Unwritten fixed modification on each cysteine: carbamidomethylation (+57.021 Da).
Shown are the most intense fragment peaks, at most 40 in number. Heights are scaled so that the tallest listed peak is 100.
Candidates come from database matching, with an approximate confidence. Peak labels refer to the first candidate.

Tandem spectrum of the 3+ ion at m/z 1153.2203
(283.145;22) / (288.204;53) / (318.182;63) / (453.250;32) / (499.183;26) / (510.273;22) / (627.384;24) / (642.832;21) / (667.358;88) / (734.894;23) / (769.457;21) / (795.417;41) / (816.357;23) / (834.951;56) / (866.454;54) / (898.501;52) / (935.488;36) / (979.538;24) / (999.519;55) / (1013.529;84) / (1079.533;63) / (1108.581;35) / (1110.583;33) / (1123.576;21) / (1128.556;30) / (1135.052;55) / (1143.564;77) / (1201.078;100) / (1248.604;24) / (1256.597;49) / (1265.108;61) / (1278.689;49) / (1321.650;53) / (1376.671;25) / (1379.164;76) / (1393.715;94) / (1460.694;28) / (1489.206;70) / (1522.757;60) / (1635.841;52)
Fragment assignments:
288.204	y2
627.384	y5
769.457	y7
898.501	y8
1013.529	y9
1128.556	y10
642.832	y11(2+)
734.894	y13(2+)
834.951	y15(2+)
935.488	y17(2+)
999.519	y19(2+)
1079.533	y20(2+)
1143.564	y21(2+)
1201.078	y22(2+)
1265.108	y23(2+)
1321.650	y24(2+)
1379.164	y25(2+)
1460.694	y26(2+)
1489.206	y27(2+)
318.182	b3
816.357	b7
1135.052	y21-NH3(2+)
1256.597	y23-NH3(2+)
499.183	YGYD internal
ID: LGFYGYDLQDQCGASNSLAIRN(deam)DEAAPLELR
ID confidence: confident, 98%
Formula: C149H229N41O52S | Precursor mass error: +3.9 ppm | Backbone bonds with an ion: 20 of 30 | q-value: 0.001 | Precursor neutral mass: 3456.639 Da

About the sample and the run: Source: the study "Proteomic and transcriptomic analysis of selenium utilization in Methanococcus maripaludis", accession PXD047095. Sample source (organism): Methanococcus maripaludis. Enzymatic digestion was performed using trypsin. Fragmentation: HCD; instrument: Q Exactive.